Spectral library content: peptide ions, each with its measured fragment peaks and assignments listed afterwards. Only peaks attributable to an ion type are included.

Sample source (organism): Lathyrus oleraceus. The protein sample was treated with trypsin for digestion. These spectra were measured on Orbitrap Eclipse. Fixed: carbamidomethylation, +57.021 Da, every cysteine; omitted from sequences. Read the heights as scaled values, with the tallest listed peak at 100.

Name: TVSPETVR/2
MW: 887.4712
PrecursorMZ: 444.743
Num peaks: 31
84.04 3 immonium E-H2O
157.10 5 internal SP-CO
158.09 1 y1-NH3
173.13 100 a2
175.12 9 y1
185.09 2 internal SP
187.11 1 internal VS
199.11 1 internal PE-CO
201.12 17 b2
227.10 2 internal PE
257.16 1 y2-NH3
274.19 2 y2
288.16 3 b3
292.16 2 y5-H2O²⁺
301.17 24 y5²⁺
314.14 2 internal SPE
328.15 1 internal PET
335.68 2 y6-H2O²⁺
344.68 5 y6²⁺
358.21 1 y3-NH3
375.23 10 y3
415.18 2 internal SPET
486.26 3 y4-H2O
496.24 1 b5-H2O
504.28 12 y4
584.30 2 y5-NH3
601.33 34 y5
670.35 3 y6-H2O
671.33 4 y6-NH3
688.36 88 y6
787.43 2 y7
P(correct): 99%

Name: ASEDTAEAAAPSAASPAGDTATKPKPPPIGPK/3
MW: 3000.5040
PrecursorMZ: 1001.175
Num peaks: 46
217.08 2 internal SE
238.12 3 internal APS-H2O
256.13 3 internal APS
270.11 3 b3-H2O
272.12 2 internal AEA
301.19 3 y3
327.17 4 internal AAPS
332.11 3 internal SED
341.15 3 internal PAGD
403.15 3 b4
414.20 6 internal PSAAS
486.18 4 b5-H2O
504.19 5 b5
557.22 5 b6-H2O
575.23 4 b6
608.38 4 y6
686.26 5 b7-H2O
704.27 6 b7
705.43 21 y7
757.30 8 b8-H2O
775.31 8 b8
828.34 7 b9-H2O
836.47 20 y17²⁺
846.35 10 b9
879.99 13 y18²⁺
899.37 4 b10-H2O
915.51 5 y19²⁺
917.39 5 b10
930.58 16 y9
951.03 5 y20²⁺
994.54 4 y21²⁺
1034.07 9 y22-H2O²⁺
1043.07 100 y22²⁺
1058.67 3 y10
1069.58 3 y23-H2O²⁺
1078.59 31 y23²⁺
1114.11 18 y24²⁺
1149.62 12 y25²⁺
1150.13 19 y25²⁺ 13C
1159.72 4 y11
1214.15 6 y26²⁺
1230.76 3 y12
1331.80 8 y13
1503.86 3 y15
1671.94 11 y17
1758.97 3 y18
P(correct): 99%

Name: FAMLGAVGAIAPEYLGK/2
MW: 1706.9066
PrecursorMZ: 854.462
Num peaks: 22
120.08 39 immonium F
129.10 30 y1-H2O
136.08 17 immonium Y
191.12 18 a2
204.13 11 y2
219.11 33 b2
227.10 10 internal PE
350.15 22 b3
390.17 16 internal PEY
480.28 15 y4
503.25 12 internal PEYL
591.30 17 b6
688.37 10 y6-H2O
706.38 95 y6
777.41 51 y7
890.50 25 y8
961.54 19 y9
1018.56 100 y10
1117.62 33 y11
1188.66 19 y12
1245.68 44 y13
1358.76 13 y14
P(correct): 99%

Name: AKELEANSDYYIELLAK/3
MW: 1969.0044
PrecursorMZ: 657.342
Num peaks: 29
129.10 26 y1-H2O
130.09 7 y1-NH3
136.08 100 immonium Y
147.11 11 y1
200.14 14 b2
215.14 12 internal EL-CO
218.15 22 y2
243.13 17 internal EL
277.16 7 b5-H2O²⁺
329.18 7 b3
331.24 18 y3
356.22 15 internal IEL
406.20 8 internal YIE
427.26 7 internal ELLA
444.32 20 y4
519.28 10 internal YIEL
555.35 7 y5-H2O
571.31 13 b5
573.36 50 y5
642.35 13 b6
686.45 73 y6
756.39 10 b7
849.51 58 y7
958.45 35 b9
1012.57 21 y8
1104.49 7 b10-NH3
1121.51 15 b10
1127.60 7 y9
1284.58 8 b11
P(correct): 99%

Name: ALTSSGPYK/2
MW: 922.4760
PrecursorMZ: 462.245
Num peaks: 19
84.08 21 immonium K-NH3
86.10 100 immonium L/I
129.10 33 y1-H2O
130.09 20 y1-NH3
136.08 12 immonium Y
147.11 29 y1
157.13 93 a2
171.08 20 internal TS-H2O
185.13 16 b2
189.09 61 internal TS
310.18 5 y2
407.23 18 y3
417.72 9 y8-H2O²⁺
453.24 5 prec-H2O²⁺
464.25 20 y4
551.28 27 y5
638.31 36 y6
721.35 6 y7-H2O
739.36 97 y7
P(correct): 99%